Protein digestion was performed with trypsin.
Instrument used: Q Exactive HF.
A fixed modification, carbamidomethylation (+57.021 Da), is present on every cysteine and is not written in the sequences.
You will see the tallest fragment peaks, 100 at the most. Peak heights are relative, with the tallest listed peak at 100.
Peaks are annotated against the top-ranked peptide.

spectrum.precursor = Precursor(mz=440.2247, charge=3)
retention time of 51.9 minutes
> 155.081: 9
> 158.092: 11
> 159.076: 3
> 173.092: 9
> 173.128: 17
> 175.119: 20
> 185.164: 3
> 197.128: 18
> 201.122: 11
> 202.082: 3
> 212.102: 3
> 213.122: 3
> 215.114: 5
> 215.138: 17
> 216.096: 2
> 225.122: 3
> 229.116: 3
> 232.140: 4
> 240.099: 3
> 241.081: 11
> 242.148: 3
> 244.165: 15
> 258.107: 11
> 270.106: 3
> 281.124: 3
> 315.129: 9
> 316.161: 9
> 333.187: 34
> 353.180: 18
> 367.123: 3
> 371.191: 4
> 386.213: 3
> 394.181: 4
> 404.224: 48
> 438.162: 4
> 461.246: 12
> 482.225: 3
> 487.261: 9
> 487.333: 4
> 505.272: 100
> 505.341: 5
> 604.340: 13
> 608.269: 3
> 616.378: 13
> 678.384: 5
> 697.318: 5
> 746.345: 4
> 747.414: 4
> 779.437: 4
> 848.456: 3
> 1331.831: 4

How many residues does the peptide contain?
Length: 13 residues.

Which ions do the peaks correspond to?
{"155.081": "int. TA-H2O", "158.092": "y1-NH3", "159.076": "int. SA", "173.092": "int. TA", "173.128": "int. VT-CO", "175.119": "y1", "201.122": "int. VT", "215.114": "y2-NH3", "215.138": "a2", "216.096": "int. GSA", "225.122": "b2-H2O", "232.140": "y2", "240.099": "int. QE-H2O", "242.148": "int. IQ", "258.107": "int. QE", "315.129": "int. QEG", "316.161": "y3-NH3", "333.187": "y3", "353.180": "b3-H2O", "371.191": "b3", "386.213": "y4-H2O", "404.224": "y4", "482.225": "b4-H2O", "487.261": "y5-H2O", "505.272": "y5", "604.340": "y6", "697.318": "b7-H2O"}

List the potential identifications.
EIQEGSAVTATGR
Posterior probability: 98%
Also possible: none close

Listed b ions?
b3.

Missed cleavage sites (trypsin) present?
Zero missed sites.